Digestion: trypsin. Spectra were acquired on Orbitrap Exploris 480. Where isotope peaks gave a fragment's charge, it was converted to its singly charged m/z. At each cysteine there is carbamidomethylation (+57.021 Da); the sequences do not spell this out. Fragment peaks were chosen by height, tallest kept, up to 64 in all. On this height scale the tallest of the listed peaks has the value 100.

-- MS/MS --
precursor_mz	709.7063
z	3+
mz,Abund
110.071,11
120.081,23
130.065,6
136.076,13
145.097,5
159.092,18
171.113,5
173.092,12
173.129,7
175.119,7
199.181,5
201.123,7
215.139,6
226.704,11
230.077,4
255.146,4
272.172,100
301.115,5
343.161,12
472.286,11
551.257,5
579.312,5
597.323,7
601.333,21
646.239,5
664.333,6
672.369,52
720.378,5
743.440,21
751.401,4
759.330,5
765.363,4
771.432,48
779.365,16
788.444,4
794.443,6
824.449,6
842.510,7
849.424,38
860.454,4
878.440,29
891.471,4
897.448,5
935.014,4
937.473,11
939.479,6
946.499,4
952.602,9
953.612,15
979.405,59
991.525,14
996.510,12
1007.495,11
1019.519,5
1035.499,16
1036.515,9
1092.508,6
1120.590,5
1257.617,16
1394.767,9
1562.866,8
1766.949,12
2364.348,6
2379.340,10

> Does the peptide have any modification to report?
None.

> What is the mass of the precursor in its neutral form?
Take the m/z, subtract 1.00728, multiply what remains by 3, and you get 2126.097 Da.

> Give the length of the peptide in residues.
A total of 21 residues.

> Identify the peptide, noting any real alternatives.
TASTPLGPVDFGNVVATLDPR [99%]

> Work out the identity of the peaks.
* 175.119 = y1
* 272.172 = y2
* 601.333 = y5
* 672.369 = y6
* 771.432 = y7
* 1766.949 = y17
* 173.092 = b2
* 824.449 = b9
* 939.479 = b10
* 1257.617 = b13
* 255.146 = y2-NH3
* 343.161 = b4-H2O
* 145.097 = a2
* 579.312 = int. PLGPVD
* 120.081 = imm. F

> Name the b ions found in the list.
b2, b9, b10 and b13.

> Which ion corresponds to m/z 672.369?
The ion y6 accounts for m/z 672.369: the last 6 residues (ATLDPR), charge 1+.